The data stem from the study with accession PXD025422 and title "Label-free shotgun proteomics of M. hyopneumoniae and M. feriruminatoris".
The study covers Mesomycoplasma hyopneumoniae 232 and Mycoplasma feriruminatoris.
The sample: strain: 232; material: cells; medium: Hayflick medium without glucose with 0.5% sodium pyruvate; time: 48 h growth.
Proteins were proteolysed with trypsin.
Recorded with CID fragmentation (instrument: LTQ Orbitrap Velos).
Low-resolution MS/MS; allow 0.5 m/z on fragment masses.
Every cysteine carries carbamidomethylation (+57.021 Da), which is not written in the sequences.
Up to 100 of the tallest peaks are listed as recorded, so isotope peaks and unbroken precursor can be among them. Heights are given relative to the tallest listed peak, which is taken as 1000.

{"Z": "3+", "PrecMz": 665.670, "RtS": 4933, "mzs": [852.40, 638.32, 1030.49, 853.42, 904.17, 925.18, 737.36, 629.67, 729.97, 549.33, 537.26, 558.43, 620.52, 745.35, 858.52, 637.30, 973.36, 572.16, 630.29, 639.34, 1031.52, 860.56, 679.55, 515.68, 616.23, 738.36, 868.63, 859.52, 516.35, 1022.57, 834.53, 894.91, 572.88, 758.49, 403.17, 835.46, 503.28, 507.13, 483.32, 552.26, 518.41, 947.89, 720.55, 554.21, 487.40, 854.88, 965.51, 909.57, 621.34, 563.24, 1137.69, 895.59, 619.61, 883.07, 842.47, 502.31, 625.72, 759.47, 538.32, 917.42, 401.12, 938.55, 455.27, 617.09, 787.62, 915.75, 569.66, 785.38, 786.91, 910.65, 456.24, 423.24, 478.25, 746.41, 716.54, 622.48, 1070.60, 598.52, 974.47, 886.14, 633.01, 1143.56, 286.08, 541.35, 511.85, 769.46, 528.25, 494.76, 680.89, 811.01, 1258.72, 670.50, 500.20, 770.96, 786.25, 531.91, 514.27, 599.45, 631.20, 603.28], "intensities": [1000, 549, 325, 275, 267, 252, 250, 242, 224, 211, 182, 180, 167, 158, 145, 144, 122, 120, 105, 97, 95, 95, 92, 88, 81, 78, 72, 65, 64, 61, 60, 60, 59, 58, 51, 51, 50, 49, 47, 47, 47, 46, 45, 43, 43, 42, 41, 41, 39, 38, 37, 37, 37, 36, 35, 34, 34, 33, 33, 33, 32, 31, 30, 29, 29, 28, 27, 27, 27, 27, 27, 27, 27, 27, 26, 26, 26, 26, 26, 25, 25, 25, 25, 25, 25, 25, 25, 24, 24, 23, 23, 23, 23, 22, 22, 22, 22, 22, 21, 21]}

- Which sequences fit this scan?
  TSADKIEIDGIDVTNFEK
Conf.: secure, 99%

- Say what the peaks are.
  y3 at 423.24; y4 at 537.26; y5 at 638.32; y6 at 737.36; y7 at 852.40; y8 at 965.51; y9 at 1022.57; y9 2+ at 511.85; y14 2+ at 811.01; y16 2+ at 904.17; b5 at 503.28; b6 at 616.23; b7 at 745.35; b8 at 858.52; b9 at 973.36; b10 at 1030.49; b10 2+ at 515.68; b11 at 1143.56; b11 2+ at 572.16; b12 2+ at 629.67; b13 2+ at 679.55; b14 2+ at 729.97; b15 2+ at 786.91; b16 2+ at 860.56; b17 2+ at 925.18; y4 M+1 at 538.32; b6 M+1 at 617.09; y5 M+1 at 639.34; y6 M+1 at 738.36; b7 M+1 at 746.41; y7 M+1 at 853.42; b8 M+1 at 859.52; b9 M+1 at 974.47; b10 M+1 at 1031.52

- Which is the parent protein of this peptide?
  ABC transporter ATP-binding protein (FEF30_03095, A0ABD4SWB8, Mesomycoplasma hyopneumoniae), residues 69 to 86 (other genes whose proteins hold it: 1).

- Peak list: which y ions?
  y3, y4, y5, y6, y7, y8, y9, y14 and y16.